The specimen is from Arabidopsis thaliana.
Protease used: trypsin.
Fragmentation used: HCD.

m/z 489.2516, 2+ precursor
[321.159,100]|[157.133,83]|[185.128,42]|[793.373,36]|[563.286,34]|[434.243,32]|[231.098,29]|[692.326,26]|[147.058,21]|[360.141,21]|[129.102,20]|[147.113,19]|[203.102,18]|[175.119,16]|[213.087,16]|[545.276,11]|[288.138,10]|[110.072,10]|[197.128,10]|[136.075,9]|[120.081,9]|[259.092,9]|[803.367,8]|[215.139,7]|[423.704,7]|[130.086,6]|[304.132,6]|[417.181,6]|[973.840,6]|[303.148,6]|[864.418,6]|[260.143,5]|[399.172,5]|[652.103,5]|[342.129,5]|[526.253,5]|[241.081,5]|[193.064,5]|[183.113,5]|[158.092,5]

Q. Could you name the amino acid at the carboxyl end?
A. Lysine, K.

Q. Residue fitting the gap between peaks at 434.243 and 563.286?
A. The gap amounts to 129.043; the matching residue is glutamate (E) at residue mass 129.043.

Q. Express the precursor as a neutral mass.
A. Neutral mass = 2 × (m/z − 1.00728) = 976.489 Da.

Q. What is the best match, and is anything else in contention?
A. LATEELC[+71.0371]K
Confidence: 0.90

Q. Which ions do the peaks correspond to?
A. 129.102: y1-H2O, 130.086: y1-NH3, 147.113: y1, 157.133: a2, 185.128: b2, 203.102: int(TE-CO), 213.087: int(TE-H2O), 231.098: int(TE), 241.081: int(EE-H2O), 259.092: int(EE), 260.143: int(LC[+71.0371]-CO), 288.138: int(LC[+71.0371]), 303.148: y2-H2O, 304.132: y2-NH3, 321.159: y2, 342.129: int(TEE-H2O), 360.141: int(TEE), 399.172: int(ELC[+71.0371]-H2O), 417.181: int(ELC[+71.0371]), 423.704: y7-H2O²⁺, 434.243: y3, 526.253: b5-H2O, 545.276: y4-H2O, 563.286: y4, 692.326: y5, 793.373: y6, 864.418: y7